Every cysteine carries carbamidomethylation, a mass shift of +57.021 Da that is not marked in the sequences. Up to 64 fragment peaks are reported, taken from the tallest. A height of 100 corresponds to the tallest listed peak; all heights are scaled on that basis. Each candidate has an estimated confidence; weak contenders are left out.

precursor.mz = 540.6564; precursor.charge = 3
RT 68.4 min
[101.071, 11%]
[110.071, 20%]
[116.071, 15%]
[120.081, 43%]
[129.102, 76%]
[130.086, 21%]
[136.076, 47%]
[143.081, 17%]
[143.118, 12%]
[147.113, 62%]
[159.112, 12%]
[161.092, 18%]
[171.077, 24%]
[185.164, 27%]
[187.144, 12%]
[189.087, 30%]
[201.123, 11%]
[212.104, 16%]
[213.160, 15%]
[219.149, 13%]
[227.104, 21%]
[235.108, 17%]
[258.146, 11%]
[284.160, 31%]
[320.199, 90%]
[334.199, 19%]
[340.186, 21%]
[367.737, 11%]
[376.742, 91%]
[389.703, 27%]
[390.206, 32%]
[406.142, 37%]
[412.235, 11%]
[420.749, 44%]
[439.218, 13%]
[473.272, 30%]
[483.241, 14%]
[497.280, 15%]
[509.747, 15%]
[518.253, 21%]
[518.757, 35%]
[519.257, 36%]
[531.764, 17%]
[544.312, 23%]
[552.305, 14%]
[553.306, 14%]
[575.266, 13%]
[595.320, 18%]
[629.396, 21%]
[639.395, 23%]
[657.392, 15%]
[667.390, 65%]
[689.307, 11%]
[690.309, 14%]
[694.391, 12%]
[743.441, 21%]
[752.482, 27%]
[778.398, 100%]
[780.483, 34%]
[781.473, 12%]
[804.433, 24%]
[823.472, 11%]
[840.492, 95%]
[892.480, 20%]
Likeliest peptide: RKPDGILPNGLNVVK
Match probability: 90%
Mods: none; Mass error: -2.8 ppm; Bond coverage: 6 of 14; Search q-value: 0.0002; Order not fixed by the main ion series: R1-D4, G5-I6, G10-V14
Annotation:
[101.071, 11%] = ?
[110.071, 20%] = ?
[116.071, 15%] = ?
[120.081, 43%] = ?
[129.102, 76%] = y1-H2O
[130.086, 21%] = y1-NH3
[136.076, 47%] = ?
[143.081, 17%] = ?
[143.118, 12%] = ?
[147.113, 62%] = y1
[159.112, 12%] = ?
[161.092, 18%] = ?
[171.077, 24%] = ?
[185.164, 27%] = ?
[187.144, 12%] = ?
[189.087, 30%] = ?
[201.123, 11%] = ?
[212.104, 16%] = ?
[213.160, 15%] = ?
[219.149, 13%] = ?
[227.104, 21%] = ?
[235.108, 17%] = ?
[258.146, 11%] = ?
[284.160, 31%] = ?
[320.199, 90%] = ?
[334.199, 19%] = b6++
[340.186, 21%] = ?
[367.737, 11%] = ?
[376.742, 91%] = ?
[389.703, 27%] = ?
[390.206, 32%] = ?
[406.142, 37%] = ?
[412.235, 11%] = y8-NH3++
[420.749, 44%] = y8++
[439.218, 13%] = ?
[473.272, 30%] = ?
[483.241, 14%] = ?
[497.280, 15%] = b4
[509.747, 15%] = ?
[518.253, 21%] = ?
[518.757, 35%] = ?
[519.257, 36%] = ?
[531.764, 17%] = ?
[544.312, 23%] = ?
[552.305, 14%] = ?
[553.306, 14%] = ?
[575.266, 13%] = ?
[595.320, 18%] = internal PNGLNV
[629.396, 21%] = y6
[639.395, 23%] = a6
[657.392, 15%] = ?
[667.390, 65%] = b6
[689.307, 11%] = ?
[690.309, 14%] = ?
[694.391, 12%] = ?
[743.441, 21%] = y7
[752.482, 27%] = a7
[778.398, 100%] = ?
[780.483, 34%] = b7
[781.473, 12%] = ?
[804.433, 24%] = ?
[823.472, 11%] = y8-NH3
[840.492, 95%] = y8
[892.480, 20%] = ?

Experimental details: The digesting enzyme was trypsin. Fragmentation by HCD.